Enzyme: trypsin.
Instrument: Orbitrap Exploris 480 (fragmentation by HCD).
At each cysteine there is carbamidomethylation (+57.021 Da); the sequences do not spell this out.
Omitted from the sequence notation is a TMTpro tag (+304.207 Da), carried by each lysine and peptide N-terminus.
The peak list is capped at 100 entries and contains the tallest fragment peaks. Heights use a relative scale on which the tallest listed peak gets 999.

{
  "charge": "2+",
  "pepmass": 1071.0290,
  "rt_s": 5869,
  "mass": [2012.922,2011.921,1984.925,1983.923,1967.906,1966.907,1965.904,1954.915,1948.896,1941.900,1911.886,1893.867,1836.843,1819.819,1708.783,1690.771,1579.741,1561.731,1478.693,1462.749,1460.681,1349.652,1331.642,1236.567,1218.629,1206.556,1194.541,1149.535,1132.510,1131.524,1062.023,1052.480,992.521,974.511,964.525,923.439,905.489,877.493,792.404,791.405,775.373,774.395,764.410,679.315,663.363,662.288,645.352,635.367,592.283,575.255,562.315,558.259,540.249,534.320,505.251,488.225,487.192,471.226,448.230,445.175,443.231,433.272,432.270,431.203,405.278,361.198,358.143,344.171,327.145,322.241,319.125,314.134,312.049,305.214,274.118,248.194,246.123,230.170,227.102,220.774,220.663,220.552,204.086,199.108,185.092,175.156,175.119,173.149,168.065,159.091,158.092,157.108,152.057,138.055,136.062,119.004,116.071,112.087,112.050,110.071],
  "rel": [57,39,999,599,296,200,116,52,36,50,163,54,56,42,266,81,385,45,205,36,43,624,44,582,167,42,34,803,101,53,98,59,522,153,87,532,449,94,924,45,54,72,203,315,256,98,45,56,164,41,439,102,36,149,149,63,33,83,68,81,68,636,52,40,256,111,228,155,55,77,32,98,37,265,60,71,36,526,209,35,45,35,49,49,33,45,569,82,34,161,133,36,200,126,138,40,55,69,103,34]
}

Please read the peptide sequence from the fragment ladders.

Charge 2+ and m/z 1071.0290 put the neutral mass of the precursor at 2140.043 Da.

Beginning at water plus a proton (19.018), read the y ions from the C-terminus:
y1 175.119: +156.101 = R
y2 361.198: +186.079 = W
y3 448.230: +87.032 = S
y4 505.251: +57.021 = G
y5 592.283: +87.032 = S
y6 679.315: +87.032 = S
y8 923.439: +244.124 = perhaps F + P, or L/I + M (order unknown)
y9 1052.480: +129.041 = E
y10 1149.535: +97.055 = P
y11 1236.567: +87.032 = S
y13 1478.693: +242.126 = perhaps E + L/I (order unknown)
y14 1579.741: +101.048 = T
y15 1708.783: +129.042 = E
Step from the final y ion to the whole peptide (MH+): 432.27 = Q with the terminal +304.21

The b series goes from the N-terminus, and its starting value is a proton (1.007):
b1 433.272: +432.265 = Q with the terminal +304.21
b2 562.315: +129.043 = E
b3 663.363: +101.048 = T
b4 792.404: +129.041 = E
b5 905.489: +113.085 = L/I
b6 992.521: +87.032 = S
b ion 1349.652: +357.131 = residues left unassigned
b ion 1462.749: +113.097 = L/I

Across the two ladders, b 1349.652 to the complement of y 923.439: 131.03 = M

The matching sequence is QETELSPEMISSGSWR, which has a calculated mass of 2140.043 Da. The masses do not tell L from I, so that choice is not read from the ladders.

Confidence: 0.99
Peak annotations: 175.119 is y(1) | 361.198 is y(2) | 448.230 is y(3) | 505.251 is y(4) | 592.283 is y(5) | 679.315 is y(6) | 923.439 is y(8) | 1052.480 is y(9) | 1149.535 is y(10) | 1236.567 is y(11) | 1478.693 is y(13) | 1579.741 is y(14) | 1708.783 is y(15) | 433.272 is b(1) | 562.315 is b(2) | 663.363 is b(3) | 792.404 is b(4) | 905.489 is b(5) | 992.521 is b(6) | 1349.652 is b(9) | 1462.749 is b(10) | 157.108 is y(1)-H2O | 158.092 is y(1)-NH3 | 344.171 is y(2)-NH3 | 431.203 is y(3)-NH3 | 488.225 is y(4)-NH3 | 575.255 is y(5)-NH3 | 662.288 is y(6)-NH3 | 1131.524 is y(10)-H2O | 1132.510 is y(10)-NH3 | 1460.681 is y(13)-H2O | 1561.731 is y(14)-H2O | 1690.771 is y(15)-H2O | 645.352 is b(3)-H2O | 774.395 is b(4)-H2O | 775.373 is b(4)-NH3 | 974.511 is b(6)-H2O | 1331.642 is b(9)-H2O | 405.278 is a(1) | 534.320 is a(2) | 635.367 is a(3) | 764.410 is a(4) | 877.493 is a(5) | 964.525 is a(6) | 1062.023 is p-H2O^2 | 185.092 is int SP | 199.108 is int PE-CO | 227.102 is int PE | 246.123 is int SW-CO | 274.118 is int SW | 314.134 is int SPE | 319.125 is int SSGS | 358.143 is int PEM | 445.175 is int SPEM | 471.226 is int PEMI | 558.259 is int PEMIS | 112.087 is imm. R-NH3 | 159.091 is imm. W | 305.214 is cleaved tag